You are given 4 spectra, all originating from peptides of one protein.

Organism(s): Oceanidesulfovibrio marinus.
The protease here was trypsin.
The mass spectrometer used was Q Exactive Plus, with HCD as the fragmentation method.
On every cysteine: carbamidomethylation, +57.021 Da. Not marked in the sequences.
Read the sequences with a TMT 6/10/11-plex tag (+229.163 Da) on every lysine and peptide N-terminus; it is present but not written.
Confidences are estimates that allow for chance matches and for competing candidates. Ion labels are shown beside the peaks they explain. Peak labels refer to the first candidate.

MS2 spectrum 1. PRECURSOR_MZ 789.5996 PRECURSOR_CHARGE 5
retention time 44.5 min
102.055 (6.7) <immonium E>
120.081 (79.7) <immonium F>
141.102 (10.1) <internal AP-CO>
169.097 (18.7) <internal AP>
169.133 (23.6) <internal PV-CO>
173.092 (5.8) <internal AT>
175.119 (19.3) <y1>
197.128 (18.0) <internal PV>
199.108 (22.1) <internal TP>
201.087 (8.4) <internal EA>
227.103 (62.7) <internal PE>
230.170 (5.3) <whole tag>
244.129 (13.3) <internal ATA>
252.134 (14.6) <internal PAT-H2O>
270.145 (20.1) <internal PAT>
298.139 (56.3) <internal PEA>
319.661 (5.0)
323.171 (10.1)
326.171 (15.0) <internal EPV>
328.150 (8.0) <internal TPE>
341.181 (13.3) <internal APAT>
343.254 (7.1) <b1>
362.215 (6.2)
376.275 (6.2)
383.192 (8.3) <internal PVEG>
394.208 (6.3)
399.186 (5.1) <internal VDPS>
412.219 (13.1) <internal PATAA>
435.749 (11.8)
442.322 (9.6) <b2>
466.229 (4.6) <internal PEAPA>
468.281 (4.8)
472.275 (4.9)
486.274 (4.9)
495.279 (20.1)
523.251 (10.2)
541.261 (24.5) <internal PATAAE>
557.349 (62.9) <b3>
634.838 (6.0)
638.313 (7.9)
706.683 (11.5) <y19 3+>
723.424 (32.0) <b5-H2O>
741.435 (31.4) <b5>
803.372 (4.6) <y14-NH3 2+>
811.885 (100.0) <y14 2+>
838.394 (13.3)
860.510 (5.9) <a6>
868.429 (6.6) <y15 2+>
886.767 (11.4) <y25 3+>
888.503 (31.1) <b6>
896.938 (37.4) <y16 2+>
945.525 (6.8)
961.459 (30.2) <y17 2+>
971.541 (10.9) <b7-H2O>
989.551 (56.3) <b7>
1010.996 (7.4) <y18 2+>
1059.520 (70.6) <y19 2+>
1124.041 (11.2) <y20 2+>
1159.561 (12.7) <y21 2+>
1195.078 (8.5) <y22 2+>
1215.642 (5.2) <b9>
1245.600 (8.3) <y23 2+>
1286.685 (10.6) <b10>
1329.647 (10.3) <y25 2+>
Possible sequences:
- LVDPSFTPEAPATAAEPVEGLPTRPPNLCAGCSHR (very strong)

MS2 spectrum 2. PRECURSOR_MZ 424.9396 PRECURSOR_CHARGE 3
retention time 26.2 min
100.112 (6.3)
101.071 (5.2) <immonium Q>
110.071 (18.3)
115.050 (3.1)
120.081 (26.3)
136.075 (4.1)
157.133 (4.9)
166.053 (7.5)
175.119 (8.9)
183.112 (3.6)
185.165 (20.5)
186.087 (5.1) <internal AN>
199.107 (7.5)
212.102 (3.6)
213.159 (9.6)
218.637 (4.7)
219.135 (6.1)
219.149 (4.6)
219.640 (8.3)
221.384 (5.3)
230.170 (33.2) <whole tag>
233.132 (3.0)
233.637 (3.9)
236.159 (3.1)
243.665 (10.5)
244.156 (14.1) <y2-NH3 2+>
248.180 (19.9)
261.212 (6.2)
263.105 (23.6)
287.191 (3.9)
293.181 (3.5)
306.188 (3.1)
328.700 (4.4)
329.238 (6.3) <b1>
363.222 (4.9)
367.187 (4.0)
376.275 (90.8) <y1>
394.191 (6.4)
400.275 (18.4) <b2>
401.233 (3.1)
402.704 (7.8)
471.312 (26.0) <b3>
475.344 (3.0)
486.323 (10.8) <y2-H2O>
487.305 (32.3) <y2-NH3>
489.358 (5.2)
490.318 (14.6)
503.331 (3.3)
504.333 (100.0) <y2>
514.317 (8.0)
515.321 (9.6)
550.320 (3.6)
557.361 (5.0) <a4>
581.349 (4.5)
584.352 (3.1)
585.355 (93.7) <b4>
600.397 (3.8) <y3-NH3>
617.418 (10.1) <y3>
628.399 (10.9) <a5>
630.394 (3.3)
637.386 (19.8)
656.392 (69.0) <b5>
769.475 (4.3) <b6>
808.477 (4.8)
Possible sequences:
- VAANALQK (very strong)

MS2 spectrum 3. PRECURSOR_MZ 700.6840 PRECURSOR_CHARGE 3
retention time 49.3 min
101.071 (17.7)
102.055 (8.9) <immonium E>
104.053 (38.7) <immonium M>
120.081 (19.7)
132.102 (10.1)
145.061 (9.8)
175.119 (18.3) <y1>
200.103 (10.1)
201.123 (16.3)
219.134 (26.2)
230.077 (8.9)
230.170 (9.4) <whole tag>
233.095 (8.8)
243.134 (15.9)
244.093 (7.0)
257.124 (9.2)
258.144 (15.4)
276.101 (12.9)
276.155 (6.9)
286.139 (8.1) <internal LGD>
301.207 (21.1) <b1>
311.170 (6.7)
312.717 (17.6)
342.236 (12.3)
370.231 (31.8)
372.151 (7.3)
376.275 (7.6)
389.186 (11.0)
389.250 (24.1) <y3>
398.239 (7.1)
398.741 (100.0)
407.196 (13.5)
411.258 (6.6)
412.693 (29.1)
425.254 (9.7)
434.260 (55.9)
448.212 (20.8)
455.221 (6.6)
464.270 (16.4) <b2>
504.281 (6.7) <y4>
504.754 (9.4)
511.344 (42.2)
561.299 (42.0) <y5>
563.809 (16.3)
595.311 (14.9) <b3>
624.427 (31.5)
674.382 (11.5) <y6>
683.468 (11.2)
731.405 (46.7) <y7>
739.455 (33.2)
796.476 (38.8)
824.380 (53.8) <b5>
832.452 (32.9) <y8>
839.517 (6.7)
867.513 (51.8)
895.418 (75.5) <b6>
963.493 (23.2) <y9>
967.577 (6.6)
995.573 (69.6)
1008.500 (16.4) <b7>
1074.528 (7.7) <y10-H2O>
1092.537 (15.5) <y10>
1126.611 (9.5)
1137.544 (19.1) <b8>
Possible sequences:
- AYMNDALEMTGLGDTIR (very strong)

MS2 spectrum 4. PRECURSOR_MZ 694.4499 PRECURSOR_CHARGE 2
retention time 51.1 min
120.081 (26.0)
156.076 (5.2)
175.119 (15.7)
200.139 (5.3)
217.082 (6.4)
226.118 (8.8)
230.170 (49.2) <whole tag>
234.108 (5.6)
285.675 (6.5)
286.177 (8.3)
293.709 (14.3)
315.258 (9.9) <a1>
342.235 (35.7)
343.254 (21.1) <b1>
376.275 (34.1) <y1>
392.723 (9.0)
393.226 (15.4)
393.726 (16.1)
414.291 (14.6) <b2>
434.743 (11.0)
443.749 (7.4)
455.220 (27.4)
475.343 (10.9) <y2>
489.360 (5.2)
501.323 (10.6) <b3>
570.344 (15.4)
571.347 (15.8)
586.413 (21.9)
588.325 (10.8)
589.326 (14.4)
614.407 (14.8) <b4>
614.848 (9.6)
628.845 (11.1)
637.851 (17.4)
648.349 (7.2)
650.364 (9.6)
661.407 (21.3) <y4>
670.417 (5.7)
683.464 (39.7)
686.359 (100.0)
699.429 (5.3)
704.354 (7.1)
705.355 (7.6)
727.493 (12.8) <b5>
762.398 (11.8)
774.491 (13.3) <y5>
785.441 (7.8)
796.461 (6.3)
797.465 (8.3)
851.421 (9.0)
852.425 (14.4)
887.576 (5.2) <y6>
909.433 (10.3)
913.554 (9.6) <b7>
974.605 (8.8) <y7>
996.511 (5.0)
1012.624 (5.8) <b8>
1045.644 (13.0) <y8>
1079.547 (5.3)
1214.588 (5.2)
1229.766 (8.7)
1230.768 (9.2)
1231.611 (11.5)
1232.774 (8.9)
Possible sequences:
- LASLLGEVK (very strong)
Looks chimeric with: GFVDNM(+15.99)VAGGGFPPIK [z=3] - y2 489.360, y3 586.413, y4 683.464, b5 762.398, b6 909.433

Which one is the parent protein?
Indolepyruvate oxidoreductase subunit IorA (iorA, A0ABX6NCR0).

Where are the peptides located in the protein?
AYMNDALEMTGLGDTIR (260-276), LASLLGEVK (291-299), VAANALQK (357-364), LVDPSFTPEAPATAAEPVEGLPTRPPNLCAGCSHR (365-399).

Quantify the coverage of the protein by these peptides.
Coverage = 69/640 residues = 11%.